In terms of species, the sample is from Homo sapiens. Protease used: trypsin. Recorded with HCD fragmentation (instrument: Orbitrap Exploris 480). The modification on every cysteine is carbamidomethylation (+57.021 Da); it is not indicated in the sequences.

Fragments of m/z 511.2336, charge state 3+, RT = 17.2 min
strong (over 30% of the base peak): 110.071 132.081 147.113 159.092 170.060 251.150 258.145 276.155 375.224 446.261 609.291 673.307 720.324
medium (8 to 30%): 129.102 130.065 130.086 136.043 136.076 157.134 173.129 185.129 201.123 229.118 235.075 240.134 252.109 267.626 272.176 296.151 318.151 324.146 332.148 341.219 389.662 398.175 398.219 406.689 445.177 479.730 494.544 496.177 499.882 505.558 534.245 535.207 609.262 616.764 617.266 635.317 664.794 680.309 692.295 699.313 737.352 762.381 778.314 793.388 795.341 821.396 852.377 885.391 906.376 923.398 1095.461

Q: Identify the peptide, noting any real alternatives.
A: WLHNEDQM[Dioxidation]AVEK (confidence 0.90)

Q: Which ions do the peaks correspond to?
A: 110.071 is H immonium | 129.102 is y1-H2O | 130.086 is y1-NH3 | 147.113 is y1 | 159.092 is W immonium | 201.123 is internal-VE-CO | 229.118 is internal-VE | 235.075 is internal-M[Dioxidation]A | 251.150 is internal-LH | 252.109 is internal-HN | 258.145 is y2-H2O | 267.626 is b4-NH3²⁺ | 272.176 is a2 | 276.155 is y2 | 332.148 is b5-NH3²⁺ | 375.224 is y3 | 389.662 is b6-NH3²⁺ | 398.175 is b6²⁺ | 446.261 is y4 | 496.177 is internal-HNED | 505.558 is p-NH3³⁺ | 534.245 is b4-NH3 | 535.207 is b8-NH3²⁺ | 609.291 is y5 | 616.764 is y10²⁺ | 617.266 is y10²⁺ isotope | 664.794 is y11-NH3²⁺ | 673.307 is y11²⁺ | 680.309 is b5 | 720.324 is y6-NH3 | 737.352 is y6 | 778.314 is b6-NH3 | 795.341 is b6 | 852.377 is y7 | 906.376 is b7-NH3 | 923.398 is b7 | 1095.461 is y9

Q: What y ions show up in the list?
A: y1, y2, y3, y4, y5, y6, y7, y9, y10 and y11.

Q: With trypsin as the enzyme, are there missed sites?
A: No missed cleavages.

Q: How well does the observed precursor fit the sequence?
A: The calculated value is m/z 511.2330, and the resulting error is +1.1 ppm.

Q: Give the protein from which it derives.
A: Transaldolase (TALDO1, P37837), residues 296 to 307.